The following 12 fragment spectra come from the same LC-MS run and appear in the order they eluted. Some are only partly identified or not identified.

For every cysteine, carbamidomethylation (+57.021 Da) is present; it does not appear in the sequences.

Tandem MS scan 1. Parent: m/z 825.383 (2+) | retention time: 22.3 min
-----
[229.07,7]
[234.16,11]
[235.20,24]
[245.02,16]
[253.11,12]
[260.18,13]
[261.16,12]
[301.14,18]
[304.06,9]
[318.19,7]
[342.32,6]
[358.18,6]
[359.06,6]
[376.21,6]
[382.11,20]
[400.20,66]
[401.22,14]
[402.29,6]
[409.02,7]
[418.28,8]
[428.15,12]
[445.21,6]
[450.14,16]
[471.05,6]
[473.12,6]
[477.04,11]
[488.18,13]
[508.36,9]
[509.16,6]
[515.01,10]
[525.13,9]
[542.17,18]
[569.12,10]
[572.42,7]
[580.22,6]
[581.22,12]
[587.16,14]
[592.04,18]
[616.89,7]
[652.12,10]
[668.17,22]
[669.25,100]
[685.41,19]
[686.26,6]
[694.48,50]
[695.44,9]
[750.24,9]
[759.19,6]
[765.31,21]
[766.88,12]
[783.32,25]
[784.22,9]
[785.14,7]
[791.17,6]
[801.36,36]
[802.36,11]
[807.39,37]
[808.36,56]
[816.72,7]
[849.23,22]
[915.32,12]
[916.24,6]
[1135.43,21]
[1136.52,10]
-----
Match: VYHN[+0.9840]GYNPSENNIK
Estimated probability: 95%
Calculated mass: 1648.7481 Da
Cleavages seen: 7 of 13
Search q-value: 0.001
Ions assigned: {"400.20": "b3", "694.48": "y12(2+)", "801.36": "y7", "783.32": "y7-H2O", "235.20": "a2", "849.23": "b7", "1135.43": "y10", "382.11": "b3-H2O", "245.02": "b2-H2O", "488.18": "y4", "260.18": "y2", "915.32": "y8", "802.36": "y7 iso1", "1136.52": "y10 iso1", "515.01": "b4", "784.22": "y7-H2O iso1", "616.89": "y11-H2O(2+)", "916.24": "y8 iso1"}

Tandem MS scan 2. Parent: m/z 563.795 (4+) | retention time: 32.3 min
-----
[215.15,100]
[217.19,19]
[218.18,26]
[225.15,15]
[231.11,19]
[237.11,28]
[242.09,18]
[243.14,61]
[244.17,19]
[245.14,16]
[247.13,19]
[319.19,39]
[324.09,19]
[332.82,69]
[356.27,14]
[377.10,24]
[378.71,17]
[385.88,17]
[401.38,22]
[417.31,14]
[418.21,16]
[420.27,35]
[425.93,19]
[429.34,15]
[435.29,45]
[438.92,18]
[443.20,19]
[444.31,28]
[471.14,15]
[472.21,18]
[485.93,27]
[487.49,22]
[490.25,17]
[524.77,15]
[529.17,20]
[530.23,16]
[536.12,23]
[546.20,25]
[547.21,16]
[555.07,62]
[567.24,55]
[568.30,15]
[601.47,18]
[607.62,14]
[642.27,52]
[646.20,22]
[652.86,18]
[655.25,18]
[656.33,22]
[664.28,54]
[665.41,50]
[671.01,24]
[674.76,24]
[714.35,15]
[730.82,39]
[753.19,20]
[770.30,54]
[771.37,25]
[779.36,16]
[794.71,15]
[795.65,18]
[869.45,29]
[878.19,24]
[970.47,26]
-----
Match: KITALSVHVHDEEEPFTTAK
Estimated probability: 99%
Calculated mass: 2251.1485 Da
Cleavages seen: 11 of 19
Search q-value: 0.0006
Ions assigned: {"332.82": "y6(2+)", "567.24": "y5", "664.28": "y6", "770.30": "y13(2+)", "435.29": "y11(3+)", "730.82": "b13(2+)", "319.19": "y3", "420.27": "y4", "218.18": "y2", "425.93": "b8(2+)", "601.47": "b11(2+)", "242.09": "b2", "225.15": "b2-NH3", "568.30": "y5 iso1"}

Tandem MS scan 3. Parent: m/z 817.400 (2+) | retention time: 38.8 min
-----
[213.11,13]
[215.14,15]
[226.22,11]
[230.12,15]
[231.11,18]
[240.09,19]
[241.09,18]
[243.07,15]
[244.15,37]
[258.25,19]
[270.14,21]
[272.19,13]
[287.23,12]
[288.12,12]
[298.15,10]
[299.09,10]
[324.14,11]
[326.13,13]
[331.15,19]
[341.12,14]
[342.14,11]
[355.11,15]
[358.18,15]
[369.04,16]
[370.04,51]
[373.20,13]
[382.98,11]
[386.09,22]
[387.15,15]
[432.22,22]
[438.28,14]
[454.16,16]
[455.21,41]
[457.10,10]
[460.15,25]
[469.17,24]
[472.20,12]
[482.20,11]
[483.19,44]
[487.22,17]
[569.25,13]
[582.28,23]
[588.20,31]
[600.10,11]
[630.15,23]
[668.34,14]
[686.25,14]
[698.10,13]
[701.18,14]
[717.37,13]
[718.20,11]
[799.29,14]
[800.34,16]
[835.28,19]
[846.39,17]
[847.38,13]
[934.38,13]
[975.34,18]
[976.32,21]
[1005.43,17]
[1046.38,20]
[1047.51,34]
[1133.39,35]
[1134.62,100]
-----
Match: unassigned

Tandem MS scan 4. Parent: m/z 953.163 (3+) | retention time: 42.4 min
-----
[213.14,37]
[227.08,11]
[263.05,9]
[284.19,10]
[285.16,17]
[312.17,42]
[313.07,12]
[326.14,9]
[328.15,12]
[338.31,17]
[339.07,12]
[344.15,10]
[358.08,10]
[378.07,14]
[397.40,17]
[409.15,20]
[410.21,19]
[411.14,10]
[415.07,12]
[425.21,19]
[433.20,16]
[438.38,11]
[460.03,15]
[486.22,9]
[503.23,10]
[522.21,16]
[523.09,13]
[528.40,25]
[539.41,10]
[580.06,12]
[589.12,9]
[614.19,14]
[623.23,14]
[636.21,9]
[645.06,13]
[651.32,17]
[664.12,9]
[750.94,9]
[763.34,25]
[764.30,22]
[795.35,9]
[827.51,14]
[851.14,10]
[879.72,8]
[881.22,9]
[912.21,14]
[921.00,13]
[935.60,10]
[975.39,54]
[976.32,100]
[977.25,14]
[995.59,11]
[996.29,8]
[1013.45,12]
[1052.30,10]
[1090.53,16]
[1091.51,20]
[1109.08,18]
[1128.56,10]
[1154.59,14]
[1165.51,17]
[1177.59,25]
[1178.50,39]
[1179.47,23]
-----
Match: TDPDVIILMTGKTDDLDADGKRPIEK with an M+1 precursor
Estimated probability: 90%
Calculated mass: 2855.4586 Da
Cleavages seen: 10 of 25
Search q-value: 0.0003
Ions assigned: {"528.40": "b5", "1109.08": "y20(2+)", "1165.51": "y21(2+)", "623.23": "b6-H2O", "827.51": "y7", "1013.45": "y9", "995.59": "y18(2+) or y9-H2O", "1052.30": "y19(2+)", "851.14": "y15(2+)", "1128.56": "y10", "486.22": "y4", "750.94": "b14(2+)", "879.72": "y16(2+)"}

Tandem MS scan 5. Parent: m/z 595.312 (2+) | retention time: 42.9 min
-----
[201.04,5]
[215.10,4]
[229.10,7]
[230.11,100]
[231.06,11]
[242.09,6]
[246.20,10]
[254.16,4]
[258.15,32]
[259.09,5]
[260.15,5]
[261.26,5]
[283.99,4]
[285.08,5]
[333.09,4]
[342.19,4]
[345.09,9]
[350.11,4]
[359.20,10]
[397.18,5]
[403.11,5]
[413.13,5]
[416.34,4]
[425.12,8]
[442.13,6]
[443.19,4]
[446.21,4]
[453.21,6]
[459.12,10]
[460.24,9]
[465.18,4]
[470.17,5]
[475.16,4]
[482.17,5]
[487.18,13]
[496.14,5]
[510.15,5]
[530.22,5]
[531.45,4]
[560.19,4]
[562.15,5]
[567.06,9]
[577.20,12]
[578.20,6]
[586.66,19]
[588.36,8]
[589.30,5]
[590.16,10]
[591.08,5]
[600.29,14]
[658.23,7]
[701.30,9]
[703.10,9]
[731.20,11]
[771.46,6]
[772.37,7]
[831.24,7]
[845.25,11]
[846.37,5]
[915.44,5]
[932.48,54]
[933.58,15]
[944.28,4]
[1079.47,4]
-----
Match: no peptide assigned

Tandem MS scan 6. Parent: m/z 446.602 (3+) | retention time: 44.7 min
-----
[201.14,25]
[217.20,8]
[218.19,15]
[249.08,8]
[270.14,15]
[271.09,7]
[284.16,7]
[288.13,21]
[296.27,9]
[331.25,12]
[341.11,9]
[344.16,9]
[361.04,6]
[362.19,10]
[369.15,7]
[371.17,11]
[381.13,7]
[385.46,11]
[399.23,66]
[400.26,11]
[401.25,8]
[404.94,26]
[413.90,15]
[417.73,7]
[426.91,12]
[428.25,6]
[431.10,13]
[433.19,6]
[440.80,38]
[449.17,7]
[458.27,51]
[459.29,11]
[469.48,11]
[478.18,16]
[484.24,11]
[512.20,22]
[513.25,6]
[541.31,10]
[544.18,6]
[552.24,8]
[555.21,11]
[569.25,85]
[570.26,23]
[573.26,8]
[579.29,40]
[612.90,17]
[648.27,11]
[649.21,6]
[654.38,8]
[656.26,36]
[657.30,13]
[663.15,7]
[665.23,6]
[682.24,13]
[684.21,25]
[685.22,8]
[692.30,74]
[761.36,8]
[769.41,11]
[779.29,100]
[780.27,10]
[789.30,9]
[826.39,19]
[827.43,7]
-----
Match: RLELGIT[-18.0106]DGLIR
Estimated probability: 75%
Other contenders: RLELGITD[-18.0106]GLIR (prob. 15%)
Ions assigned, taking the likeliest candidate: {"569.25": "b5", "399.23": "b3", "458.27": "y4", "656.26": "y6", "201.14": "y3(2+)", "570.26": "b5 iso1", "512.20": "b4", "288.13": "y2", "826.39": "y8", "413.90": "y8(2+)", "270.14": "b2", "657.30": "y6 iso1", "385.46": "y7(2+)", "469.48": "b9(2+)", "400.26": "b3 iso1", "459.29": "y4 iso1", "484.24": "a4", "555.21": "y5-H2O", "371.17": "a3", "769.41": "y7", "541.31": "a5", "552.24": "b5-NH3", "573.26": "y5", "827.43": "y8 iso1", "381.13": "b3-H2O", "513.25": "b4 iso1"}

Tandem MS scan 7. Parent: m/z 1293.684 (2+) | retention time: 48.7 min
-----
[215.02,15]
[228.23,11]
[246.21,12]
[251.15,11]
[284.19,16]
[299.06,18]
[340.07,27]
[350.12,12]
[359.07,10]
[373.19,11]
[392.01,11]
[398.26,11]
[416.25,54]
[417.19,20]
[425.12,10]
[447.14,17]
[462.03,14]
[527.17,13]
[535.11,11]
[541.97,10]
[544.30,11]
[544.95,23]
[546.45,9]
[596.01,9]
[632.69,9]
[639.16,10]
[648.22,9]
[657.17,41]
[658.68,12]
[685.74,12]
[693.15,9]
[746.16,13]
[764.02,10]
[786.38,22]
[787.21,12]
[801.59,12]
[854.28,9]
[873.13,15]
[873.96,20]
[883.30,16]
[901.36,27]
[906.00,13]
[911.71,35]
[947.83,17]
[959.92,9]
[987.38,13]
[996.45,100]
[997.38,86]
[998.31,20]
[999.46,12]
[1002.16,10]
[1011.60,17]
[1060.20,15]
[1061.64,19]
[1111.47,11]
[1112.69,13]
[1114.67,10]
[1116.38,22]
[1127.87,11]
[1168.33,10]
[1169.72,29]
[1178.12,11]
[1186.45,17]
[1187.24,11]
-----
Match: TISYVEAHGTGTSLGDPIEIQGLVK with an M+1 precursor
Estimated probability: 99%
Calculated mass: 2584.3384 Da
Cleavages seen: 14 of 24
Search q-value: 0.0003
Ions assigned: {"996.45": "y9", "416.25": "y4", "657.17": "y6", "911.71": "y18(2+)", "901.36": "b8", "1116.38": "b11", "786.38": "y7", "417.19": "y4 iso1", "447.14": "b4-H2O", "1011.60": "y20(2+)", "883.30": "b8-H2O", "284.19": "b3-H2O", "215.02": "b2", "527.17": "y5-NH3", "746.16": "b7-H2O", "787.21": "y7 iso1", "246.21": "y2", "544.30": "y5", "1111.47": "y10", "398.26": "y4-H2O", "764.02": "y15(2+) or b7", "359.07": "y3", "693.15": "b6"}

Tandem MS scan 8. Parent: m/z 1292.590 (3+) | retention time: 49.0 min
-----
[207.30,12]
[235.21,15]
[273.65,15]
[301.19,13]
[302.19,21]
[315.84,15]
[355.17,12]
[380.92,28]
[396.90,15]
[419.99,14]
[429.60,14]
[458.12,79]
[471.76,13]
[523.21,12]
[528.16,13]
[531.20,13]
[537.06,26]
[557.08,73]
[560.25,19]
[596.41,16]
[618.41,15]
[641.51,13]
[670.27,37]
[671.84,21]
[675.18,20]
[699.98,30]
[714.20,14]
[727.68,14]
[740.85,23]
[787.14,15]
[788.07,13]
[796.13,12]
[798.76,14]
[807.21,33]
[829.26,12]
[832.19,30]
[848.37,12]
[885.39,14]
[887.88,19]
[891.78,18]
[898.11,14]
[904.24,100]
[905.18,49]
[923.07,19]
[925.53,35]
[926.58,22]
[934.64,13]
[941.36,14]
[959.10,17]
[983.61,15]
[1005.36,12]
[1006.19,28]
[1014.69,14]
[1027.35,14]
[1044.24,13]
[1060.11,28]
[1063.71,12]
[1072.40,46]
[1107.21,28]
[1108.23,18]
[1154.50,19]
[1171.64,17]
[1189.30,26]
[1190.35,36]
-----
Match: REGDNESGNLYYVNWLDWKDETGQTPHLCYSK with an M+1 precursor
Estimated probability: 98%
Calculated mass: 3873.7329 Da
Cleavages seen: 15 of 31
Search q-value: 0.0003
Ions assigned: {"904.24": "y7", "458.12": "b4", "557.08": "y4", "905.18": "y7 iso1", "1072.40": "b10", "670.27": "y5", "1190.35": "y10", "925.53": "y15(2+)", "807.21": "y6", "832.19": "y14(2+)", "699.98": "b12(2+)", "1189.30": "y19(2+)", "959.10": "b9", "618.41": "b11(2+)", "396.90": "y3", "1005.36": "y8"}

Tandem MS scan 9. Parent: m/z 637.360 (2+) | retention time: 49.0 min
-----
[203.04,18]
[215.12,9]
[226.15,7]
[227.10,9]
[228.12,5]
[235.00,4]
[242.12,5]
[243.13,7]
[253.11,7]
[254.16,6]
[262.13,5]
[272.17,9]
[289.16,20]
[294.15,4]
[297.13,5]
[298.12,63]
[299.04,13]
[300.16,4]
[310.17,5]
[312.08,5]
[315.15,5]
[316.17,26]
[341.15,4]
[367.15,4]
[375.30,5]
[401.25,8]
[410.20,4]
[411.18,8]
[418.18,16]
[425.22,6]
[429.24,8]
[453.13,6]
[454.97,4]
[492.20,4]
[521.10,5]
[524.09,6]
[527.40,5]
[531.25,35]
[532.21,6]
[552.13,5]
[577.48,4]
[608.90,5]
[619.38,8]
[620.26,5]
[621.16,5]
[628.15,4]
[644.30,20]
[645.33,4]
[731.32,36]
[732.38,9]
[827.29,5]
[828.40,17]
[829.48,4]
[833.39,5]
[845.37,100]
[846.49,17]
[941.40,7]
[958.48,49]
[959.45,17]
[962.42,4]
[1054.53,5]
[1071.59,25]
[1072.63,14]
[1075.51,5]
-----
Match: TTLLNSILQ[+0.9840]NR
Estimated probability: 85%
Other contenders: TTLLNSILQN[+0.9840]R (prob. 10%)
Calculated mass: 1272.7038 Da
Cleavages seen: 8 of 10
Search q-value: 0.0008
Ions assigned, taking the likeliest candidate: {"845.37": "y7", "298.12": "b3-H2O", "958.48": "y8", "731.32": "y6", "531.25": "y4", "316.17": "b3", "1071.59": "y9", "644.30": "y5", "289.16": "y2", "203.04": "b2", "846.49": "y7 iso1", "959.45": "y8 iso1", "828.40": "y7-NH3", "418.18": "y3", "1072.63": "y9 iso1", "732.38": "y6 iso1", "272.17": "y2-NH3", "429.24": "b4", "411.18": "b4-H2O", "401.25": "a4", "941.40": "y8-NH3", "532.21": "y4 iso1", "1054.53": "y9-NH3", "829.48": "y7-NH3 iso1", "645.33": "y5 iso1"}

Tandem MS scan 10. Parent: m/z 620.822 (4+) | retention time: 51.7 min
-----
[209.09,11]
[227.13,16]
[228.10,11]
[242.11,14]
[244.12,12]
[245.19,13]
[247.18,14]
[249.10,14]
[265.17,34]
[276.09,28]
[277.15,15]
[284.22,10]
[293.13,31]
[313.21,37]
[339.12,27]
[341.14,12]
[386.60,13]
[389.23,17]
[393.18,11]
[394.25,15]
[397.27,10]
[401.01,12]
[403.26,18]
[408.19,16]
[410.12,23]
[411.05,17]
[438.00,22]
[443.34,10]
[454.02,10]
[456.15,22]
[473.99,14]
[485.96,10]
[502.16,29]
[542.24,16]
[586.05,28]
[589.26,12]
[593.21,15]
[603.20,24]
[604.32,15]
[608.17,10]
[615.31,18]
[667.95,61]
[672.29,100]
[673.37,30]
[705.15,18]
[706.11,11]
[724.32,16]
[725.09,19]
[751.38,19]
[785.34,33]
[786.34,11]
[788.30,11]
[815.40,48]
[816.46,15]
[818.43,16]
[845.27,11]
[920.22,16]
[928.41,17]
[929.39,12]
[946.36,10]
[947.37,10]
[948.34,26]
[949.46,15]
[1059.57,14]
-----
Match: AHFDAYTNLIFQIQGEK[+70.0419]TWK
Estimated probability: 55%
Other contenders: AHFDAYTNLIFQIQGEKTWK[+70.0419] (prob. 15%)
Ions assigned, taking the likeliest candidate: {"667.95": "y10(2+)", "615.31": "y4-NH3", "542.24": "b5", "818.43": "y6", "724.32": "y11(2+)", "1059.57": "y8", "473.99": "y7(2+)", "209.09": "b2", "788.30": "b7-H2O", "946.36": "y7"}

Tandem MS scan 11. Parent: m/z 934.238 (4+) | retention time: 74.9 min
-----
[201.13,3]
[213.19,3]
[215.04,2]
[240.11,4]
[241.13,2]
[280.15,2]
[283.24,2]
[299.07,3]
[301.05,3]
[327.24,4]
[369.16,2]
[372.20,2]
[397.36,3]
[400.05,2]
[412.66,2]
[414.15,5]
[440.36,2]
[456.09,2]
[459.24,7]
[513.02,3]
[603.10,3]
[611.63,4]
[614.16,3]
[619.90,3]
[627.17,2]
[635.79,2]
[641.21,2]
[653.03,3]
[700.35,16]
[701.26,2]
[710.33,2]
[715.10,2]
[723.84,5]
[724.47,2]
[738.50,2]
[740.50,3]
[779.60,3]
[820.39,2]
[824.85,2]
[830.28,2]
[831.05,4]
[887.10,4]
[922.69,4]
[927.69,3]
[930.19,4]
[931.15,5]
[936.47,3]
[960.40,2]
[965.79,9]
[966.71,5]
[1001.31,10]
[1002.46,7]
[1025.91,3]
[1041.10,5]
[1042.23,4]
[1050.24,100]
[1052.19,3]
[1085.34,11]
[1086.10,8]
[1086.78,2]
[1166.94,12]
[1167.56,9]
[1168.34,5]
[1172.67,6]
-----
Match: GGGEIVNLLGNGSAYYAPAASLTEMVEAILK[+70.0419]DQRR
Estimated probability: 75%
Ions assigned: {"700.35": "y18(3+)", "1166.94": "y20(2+)", "1085.34": "y19(2+)", "1001.31": "y17(2+)", "965.79": "y16(2+)", "459.24": "y3", "414.15": "b5", "301.05": "b4", "740.50": "b8", "627.17": "b7"}

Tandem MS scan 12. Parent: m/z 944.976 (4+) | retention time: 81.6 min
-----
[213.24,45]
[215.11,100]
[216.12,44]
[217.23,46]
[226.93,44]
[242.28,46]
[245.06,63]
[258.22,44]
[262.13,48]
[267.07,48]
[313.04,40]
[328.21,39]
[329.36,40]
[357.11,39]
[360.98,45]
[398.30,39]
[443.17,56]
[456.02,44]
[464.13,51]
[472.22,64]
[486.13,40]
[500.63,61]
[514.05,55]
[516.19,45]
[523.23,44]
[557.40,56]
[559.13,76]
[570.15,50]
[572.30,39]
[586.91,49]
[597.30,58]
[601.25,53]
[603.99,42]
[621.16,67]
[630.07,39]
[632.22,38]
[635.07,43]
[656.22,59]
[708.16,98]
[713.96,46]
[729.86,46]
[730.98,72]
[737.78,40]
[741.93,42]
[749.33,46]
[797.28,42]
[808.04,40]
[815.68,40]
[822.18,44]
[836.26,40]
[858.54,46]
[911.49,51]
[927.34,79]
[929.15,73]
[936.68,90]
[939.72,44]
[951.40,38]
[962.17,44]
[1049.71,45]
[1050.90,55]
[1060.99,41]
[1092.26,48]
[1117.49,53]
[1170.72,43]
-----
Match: TLIGDSLGATVSLMTALDYPNMFGNIIMQSPYVDK with an M+1 precursor
Estimated probability: 85%
Calculated mass: 3774.8559 Da
Cleavages seen: 8 of 34
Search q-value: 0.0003
Ions assigned: {"215.11": "b2", "708.16": "y6", "621.16": "y5", "262.13": "y2", "360.98": "y3", "962.17": "b19(2+)", "836.26": "y7", "328.21": "b3"}

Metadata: The sample derives from Bacillus subtilis subsp. subtilis NCIB 3610 = ATCC 6051 = DSM 10. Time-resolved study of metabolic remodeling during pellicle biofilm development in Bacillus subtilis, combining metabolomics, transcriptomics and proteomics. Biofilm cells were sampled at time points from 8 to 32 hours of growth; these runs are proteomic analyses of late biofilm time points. Sample conditions: strain: NCIB 3610; material: pellicle biofilm cells; time: 28 h. Proteins were subjected to digestion with trypsin. Frag. method: HCD. Fragments were measured at unit resolution, so match them within 0.5 m/z.